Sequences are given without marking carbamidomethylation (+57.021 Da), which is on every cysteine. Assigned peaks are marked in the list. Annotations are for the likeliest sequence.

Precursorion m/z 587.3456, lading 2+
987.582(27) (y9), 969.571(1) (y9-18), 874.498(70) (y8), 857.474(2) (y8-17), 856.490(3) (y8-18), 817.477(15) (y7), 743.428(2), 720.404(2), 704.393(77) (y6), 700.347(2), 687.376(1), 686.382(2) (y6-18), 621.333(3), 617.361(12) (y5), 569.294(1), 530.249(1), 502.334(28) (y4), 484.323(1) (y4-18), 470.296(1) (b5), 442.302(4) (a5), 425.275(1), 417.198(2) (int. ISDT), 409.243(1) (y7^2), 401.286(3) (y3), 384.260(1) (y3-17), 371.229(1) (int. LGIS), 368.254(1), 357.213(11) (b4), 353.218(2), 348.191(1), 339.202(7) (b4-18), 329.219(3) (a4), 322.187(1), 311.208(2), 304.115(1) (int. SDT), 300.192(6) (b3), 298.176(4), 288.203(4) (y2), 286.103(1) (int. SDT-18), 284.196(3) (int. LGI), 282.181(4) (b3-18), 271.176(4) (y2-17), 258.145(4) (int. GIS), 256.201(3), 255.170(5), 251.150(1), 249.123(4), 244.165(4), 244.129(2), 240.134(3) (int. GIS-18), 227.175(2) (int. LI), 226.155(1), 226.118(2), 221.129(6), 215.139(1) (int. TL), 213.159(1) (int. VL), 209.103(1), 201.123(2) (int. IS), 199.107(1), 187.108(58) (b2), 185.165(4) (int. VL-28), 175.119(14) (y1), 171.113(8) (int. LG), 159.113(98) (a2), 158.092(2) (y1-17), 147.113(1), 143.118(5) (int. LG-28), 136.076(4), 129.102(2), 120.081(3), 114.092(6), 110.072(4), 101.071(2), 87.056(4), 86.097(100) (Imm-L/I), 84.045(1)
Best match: SVLGISDTLIR
Match confidence: confident, 99%
Chemical formula: C51H92N14O17 | Calculated monoisotopic mass: 1172.6765 Da | Precursor error: +0.1 ppm | Bond coverage: 9 of 10 | Protein match: Cystathionine gamma-lyase (cth, A0A8C4GTD9) | Position in protein: 383-393 | Species: Dicentrarchus labrax | Precursor neutral mass: 1172.677 Da

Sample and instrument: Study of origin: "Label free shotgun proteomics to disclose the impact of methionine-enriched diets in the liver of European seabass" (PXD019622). organism=Dicentrarchus labrax. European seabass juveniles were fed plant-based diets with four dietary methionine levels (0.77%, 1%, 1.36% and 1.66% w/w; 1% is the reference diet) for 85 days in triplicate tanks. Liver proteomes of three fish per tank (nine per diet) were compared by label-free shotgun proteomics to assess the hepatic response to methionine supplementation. The sample: material: liver; time: 85 days of feeding. Digest: trypsin. Data acquired on Q Exactive.